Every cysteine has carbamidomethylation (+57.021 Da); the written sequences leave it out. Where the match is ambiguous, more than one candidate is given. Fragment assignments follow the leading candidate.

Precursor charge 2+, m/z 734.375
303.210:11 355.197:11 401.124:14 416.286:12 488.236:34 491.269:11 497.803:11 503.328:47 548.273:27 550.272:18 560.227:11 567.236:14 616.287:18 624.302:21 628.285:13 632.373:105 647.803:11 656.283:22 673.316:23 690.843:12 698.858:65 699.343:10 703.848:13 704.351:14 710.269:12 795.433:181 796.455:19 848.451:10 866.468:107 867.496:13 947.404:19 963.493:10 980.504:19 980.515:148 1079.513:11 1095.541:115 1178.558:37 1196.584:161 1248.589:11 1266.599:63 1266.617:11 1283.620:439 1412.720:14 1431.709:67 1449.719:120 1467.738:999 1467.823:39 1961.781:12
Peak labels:
y(2): 303.210
y(4): 503.328
y(5): 632.373
y(6): 795.433
y(7): 866.468
y(8): 980.515
y(9): 1095.541
y(9) 2+: 548.273
y(10): 1196.584
y(11): 1283.620
y(12) 2+: 698.858
b(5): 488.236
b(7): 673.316
y(7)-H2O: 848.451
y(8)-NH3: 963.493
y(10)-H2O: 1178.558
y(11)-NH3: 1266.599
b(4)-H2O: 355.197
b(7)-NH3: 656.283
b(9)-H2O: 947.404
parent: 1467.738
Matches:
- ALSTDNAYESLKR [0.99]
Elemental formula: C62H102N18O23 | Theoretical neutral mass: 1466.7365 Da | Bond coverage: 10 of 12 | Observed mass: 1466.735 Da | Residues whose order the peaks leave open: S10-L11, K12-R13

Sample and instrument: The digest was prepared with trypsin. Spectra from timsTOF Pro.